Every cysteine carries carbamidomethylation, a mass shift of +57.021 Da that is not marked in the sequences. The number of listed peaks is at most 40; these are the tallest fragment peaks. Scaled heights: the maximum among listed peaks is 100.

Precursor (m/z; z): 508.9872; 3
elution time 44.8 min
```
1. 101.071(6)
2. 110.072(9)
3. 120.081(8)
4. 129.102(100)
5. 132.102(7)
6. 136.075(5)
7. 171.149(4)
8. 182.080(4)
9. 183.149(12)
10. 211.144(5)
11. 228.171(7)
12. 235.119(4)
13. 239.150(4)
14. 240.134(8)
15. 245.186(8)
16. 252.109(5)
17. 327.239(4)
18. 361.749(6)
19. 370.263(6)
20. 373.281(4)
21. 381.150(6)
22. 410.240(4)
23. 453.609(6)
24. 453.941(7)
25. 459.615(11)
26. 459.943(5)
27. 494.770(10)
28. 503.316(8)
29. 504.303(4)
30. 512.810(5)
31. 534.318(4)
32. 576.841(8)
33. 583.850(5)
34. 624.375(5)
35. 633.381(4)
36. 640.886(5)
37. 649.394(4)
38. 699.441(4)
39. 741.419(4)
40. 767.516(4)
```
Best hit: KVVKAQIQEQKLL
Estimated probability: 0.99
Lower-ranked matches: -
Molecular formula: C69H125N19O19 | Error: -0.1 ppm | Explained intensity: 25% | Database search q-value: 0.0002 | Neutral mass: 1523.940 Da
Peak identities:
| m/z | ion |
|---|---|
| 132.102 | y1 |
| 245.186 | y2 |
| 373.281 | y3 |
| 649.394 | y11++ |
| 228.171 | b2 |
| 327.239 | b3 |
| 767.516 | b7 |
| 512.810 | b9++ |
| 576.841 | b10++ |
| 640.886 | b11++ |
| 741.419 | y6-NH3 |
| 211.144 | b2-NH3 |
| 504.303 | b9-NH3++ |
| 503.316 | precursor-NH3+++ |
| 101.071 | immonium Q |

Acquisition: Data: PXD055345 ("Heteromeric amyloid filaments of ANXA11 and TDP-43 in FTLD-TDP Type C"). The biological source of the sample is Homo sapiens. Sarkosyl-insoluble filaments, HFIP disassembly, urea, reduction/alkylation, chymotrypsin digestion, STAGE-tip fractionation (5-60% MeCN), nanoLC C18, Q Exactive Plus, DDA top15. Recorded for this sample: material: prefrontal cortex, sarkosyl-insoluble filament extract; clinical group: FTLD-TDP type C; extract: sarkosyl-insoluble, chymotrypsin digest; fraction: 4. Protease: chymotrypsin. Acquired on Q Exactive Plus with HCD.